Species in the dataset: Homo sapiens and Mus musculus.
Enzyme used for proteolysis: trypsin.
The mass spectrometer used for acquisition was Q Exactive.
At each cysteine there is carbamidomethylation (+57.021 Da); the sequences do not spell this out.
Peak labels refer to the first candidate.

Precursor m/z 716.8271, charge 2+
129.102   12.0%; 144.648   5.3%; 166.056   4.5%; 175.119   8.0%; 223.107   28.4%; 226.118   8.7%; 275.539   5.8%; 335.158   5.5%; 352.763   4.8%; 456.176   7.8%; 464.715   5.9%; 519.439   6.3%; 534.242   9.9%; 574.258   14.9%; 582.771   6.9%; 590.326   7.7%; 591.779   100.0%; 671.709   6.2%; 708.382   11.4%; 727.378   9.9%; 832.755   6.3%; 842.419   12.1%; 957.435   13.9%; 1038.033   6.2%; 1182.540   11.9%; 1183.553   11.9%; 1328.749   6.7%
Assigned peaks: 175.119 [y1], 590.326 [y5], 727.378 [y6], 842.419 [y7], 957.435 [y8], 1182.540 [y10], 591.779 [y10^2], 534.242 [y9-H2O^2], 582.771 [y10-H2O^2], 223.107 [a2], 226.118 [int. PQ], 1183.553 [y10+i]
Proposed peptide: SYPQDDHSNLTR
Confidence: very strong, 99%
Lower-ranked matches: n/a
Modifications: none | Molecular formula: C59H89N19O23 | Precursor mass error: +1.2 ppm | Matched intensity: 68% | Bond coverage: 6 of 11 | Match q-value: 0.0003 | From protein: Phenylalanine--tRNA ligase, mitochondrial (FARS2, O95363) | Residues: 57-68 | Species: Homo sapiens | Observed mass: 1431.640 Da